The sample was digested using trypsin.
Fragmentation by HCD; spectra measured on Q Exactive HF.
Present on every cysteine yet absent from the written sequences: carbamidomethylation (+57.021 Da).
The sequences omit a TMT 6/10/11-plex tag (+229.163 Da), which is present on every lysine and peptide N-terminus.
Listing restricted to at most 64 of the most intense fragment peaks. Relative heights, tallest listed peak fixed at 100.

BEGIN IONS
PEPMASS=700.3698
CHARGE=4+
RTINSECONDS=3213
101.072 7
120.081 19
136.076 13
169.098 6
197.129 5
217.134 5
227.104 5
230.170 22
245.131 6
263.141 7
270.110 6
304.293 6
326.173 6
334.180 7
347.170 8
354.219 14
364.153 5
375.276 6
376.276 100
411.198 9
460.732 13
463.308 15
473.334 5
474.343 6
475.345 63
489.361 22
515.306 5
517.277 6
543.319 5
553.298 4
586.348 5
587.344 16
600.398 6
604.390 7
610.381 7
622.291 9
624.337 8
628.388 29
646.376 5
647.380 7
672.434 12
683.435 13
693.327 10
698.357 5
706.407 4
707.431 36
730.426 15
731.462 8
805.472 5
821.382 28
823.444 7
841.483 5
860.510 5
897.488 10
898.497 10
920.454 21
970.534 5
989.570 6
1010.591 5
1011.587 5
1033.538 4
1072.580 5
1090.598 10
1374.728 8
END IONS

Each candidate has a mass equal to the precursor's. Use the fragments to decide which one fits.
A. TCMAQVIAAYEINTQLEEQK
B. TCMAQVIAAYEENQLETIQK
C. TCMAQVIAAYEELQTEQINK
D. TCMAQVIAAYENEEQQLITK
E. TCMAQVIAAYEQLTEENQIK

(E)
Matched fragment ions of the b and y series: 6 for A, 6 for B, 8 for C, 6 for D and 10 for E.

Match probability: 99%
Fragment ions:
- imm Q, 101.07
- imm Y, 136.08
- intact tag, 230.17
- internal AYE, 364.15
- y1, 376.28
- y2, 489.36
- y3-NH3, 600.40
- b3, 622.29
- b4, 693.33
- y4, 731.46
- b5, 821.38
- y5, 860.51
- b6, 920.45
- b7, 1033.54
- y7-H2O, 1072.58
- y7, 1090.60